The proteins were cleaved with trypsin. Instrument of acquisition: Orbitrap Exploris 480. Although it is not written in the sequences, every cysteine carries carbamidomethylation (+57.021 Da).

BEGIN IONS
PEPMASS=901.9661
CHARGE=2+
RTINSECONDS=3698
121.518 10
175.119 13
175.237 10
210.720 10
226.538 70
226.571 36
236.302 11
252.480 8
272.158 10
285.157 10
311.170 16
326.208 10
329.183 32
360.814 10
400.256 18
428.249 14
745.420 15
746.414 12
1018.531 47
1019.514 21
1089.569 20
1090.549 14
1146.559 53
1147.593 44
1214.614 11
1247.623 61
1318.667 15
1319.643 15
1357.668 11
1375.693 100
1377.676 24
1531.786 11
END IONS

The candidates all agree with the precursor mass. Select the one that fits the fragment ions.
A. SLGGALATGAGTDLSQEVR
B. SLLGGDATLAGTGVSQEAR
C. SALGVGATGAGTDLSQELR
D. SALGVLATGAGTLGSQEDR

Select C (SALGVGATGAGTDLSQELR). Compare the matched b and y ions: 1 for A, 3 for B, 12 for C and 6 for D.

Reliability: confident, 99%
Fragment matches: 175.12 -> y1; 745.42 -> y6; 1018.53 -> y9; 1089.57 -> y10; 1146.56 -> y11; 1247.62 -> y12; 1318.67 -> y13; 1375.69 -> y14; 1531.79 -> y16; 272.16 -> b3; 329.18 -> b4; 428.25 -> b5; 1357.67 -> y14-H2O; 311.17 -> b4-H2O; 400.26 -> a5; 285.16 -> int. GVGA